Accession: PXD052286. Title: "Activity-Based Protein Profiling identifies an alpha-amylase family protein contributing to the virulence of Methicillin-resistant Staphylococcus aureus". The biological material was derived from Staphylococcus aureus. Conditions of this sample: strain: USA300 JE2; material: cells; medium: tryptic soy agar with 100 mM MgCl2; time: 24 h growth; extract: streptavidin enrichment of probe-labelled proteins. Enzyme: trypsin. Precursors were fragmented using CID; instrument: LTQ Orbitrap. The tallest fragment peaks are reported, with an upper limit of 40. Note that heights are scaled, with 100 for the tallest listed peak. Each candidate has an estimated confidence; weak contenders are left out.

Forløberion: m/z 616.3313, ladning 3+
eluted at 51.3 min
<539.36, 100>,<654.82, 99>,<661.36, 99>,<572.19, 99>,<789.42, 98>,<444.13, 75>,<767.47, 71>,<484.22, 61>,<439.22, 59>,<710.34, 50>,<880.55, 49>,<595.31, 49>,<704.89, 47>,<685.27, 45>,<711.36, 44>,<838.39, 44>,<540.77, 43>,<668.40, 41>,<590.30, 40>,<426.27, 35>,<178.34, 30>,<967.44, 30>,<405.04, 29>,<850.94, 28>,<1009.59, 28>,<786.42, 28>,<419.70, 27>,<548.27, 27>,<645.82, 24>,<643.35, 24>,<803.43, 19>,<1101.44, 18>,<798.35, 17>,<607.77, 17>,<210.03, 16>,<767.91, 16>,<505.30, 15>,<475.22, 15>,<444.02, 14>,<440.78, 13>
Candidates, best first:
1) AGIALLEVLEQDGVYEK | high
Mods: none; Molecular formula: C83H135N19O28; Calculated monoisotopic mass: 1845.9724 Da; Mass error: -0.2 ppm; Matched intensity: 56%; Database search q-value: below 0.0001; Source protein: Glutamate-1-semialdehyde 2,1-aminomutase 2 (hemL2, Q99T15); Protein positions: 310-326; Protein's organism: Staphylococcus aureus; Observed mass: 1845.972 Da; Order taken from the database: A1-I3, G13-V14, Y15-K17
Explained peaks:
<539.36, 100> "b6",<654.82, 99> "y11++",<661.36, 99> "n/a",<572.19, 99> "n/a",<789.42, 98> "n/a",<444.13, 75> "n/a",<767.47, 71> "b8",<484.22, 61> "y8++",<439.22, 59> "y3",<710.34, 50> "y6",<880.55, 49> "b9",<595.31, 49> "y5",<704.89, 47> "n/a",<685.27, 45> "n/a",<711.36, 44> "y12++",<838.39, 44> "y7",<540.77, 43> "y9++",<668.40, 41> "b7",<590.30, 40> "y10++",<426.27, 35> "b5",<178.34, 30> "n/a",<967.44, 30> "y8",<405.04, 29> "n/a",<850.94, 28> "n/a",<1009.59, 28> "b10",<786.42, 28> "n/a",<419.70, 27> "y7++",<548.27, 27> "n/a",<645.82, 24> "y11-H2O++",<643.35, 24> "n/a",<803.43, 19> "y14++",<1101.44, 18> "n/a",<798.35, 17> "n/a",<607.77, 17> "n/a",<210.03, 16> "n/a",<767.91, 16> "y13++",<505.30, 15> "n/a",<475.22, 15> "y8-H2O++",<444.02, 14> "n/a",<440.78, 13> "n/a"